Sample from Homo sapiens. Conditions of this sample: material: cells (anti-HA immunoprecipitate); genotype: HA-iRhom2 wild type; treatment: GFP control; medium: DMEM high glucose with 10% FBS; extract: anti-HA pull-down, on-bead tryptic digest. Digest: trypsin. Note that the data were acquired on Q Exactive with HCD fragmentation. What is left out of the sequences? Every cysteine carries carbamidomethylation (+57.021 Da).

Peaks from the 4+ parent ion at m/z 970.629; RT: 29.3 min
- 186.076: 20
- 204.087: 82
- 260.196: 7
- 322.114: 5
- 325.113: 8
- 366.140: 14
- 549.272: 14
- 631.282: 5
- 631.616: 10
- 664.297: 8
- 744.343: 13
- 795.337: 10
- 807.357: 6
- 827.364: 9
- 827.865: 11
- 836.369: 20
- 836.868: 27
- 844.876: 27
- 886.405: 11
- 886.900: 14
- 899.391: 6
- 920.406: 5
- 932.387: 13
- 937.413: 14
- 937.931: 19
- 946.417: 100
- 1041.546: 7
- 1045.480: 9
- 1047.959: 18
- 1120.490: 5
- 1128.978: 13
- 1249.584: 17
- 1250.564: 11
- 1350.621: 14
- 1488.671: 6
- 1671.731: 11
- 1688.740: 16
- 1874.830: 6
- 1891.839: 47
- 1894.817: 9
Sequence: SN(+2188.74)HTGFLHMDCEIK selected as M+2, probability 90%
PTMs: an N-glycan of composition HexNAc2Hex11 on N2
Monoisotopic mass: 3876.4845 Da
Bond coverage: 9 of 13
Organism: Homo sapiens
Residues the ladder does not order: S1-N2, G5-F6, C11-E12, I13-K14
Assignments:
- 186.076: 20 oxonium HexNAc-H2O
- 204.087: 82 oxonium HexNAc
- 260.196: 7 y2
- 322.114: 5 b3-NH3
- 325.113: 8 ?
- 366.140: 14 oxonium HexHexNAc
- 549.272: 14 y4
- 631.282: 5 Y1+++
- 631.616: 10 Y1+++ isotope
- 664.297: 8 y5
- 744.343: 13 y12++
- 795.337: 10 y6
- 807.357: 6 ?
- 827.364: 9 ?
- 827.865: 11 ?
- 836.369: 20 ?
- 836.868: 27 ?
- 844.876: 27 Y0++
- 886.405: 11 ?
- 886.900: 14 ?
- 899.391: 6 ?
- 920.406: 5 ?
- 932.387: 13 y7
- 937.413: 14 ?
- 937.931: 19 ?
- 946.417: 100 Y1++
- 1041.546: 7 ?
- 1045.480: 9 y8
- 1047.959: 18 Y2++
- 1120.490: 5 ?
- 1128.978: 13 Y3++
- 1249.584: 17 y10
- 1250.564: 11 ?
- 1350.621: 14 y11
- 1488.671: 6 ?
- 1671.731: 11 ?
- 1688.740: 16 Y0
- 1874.830: 6 ?
- 1891.839: 47 Y1
- 1894.817: 9 ?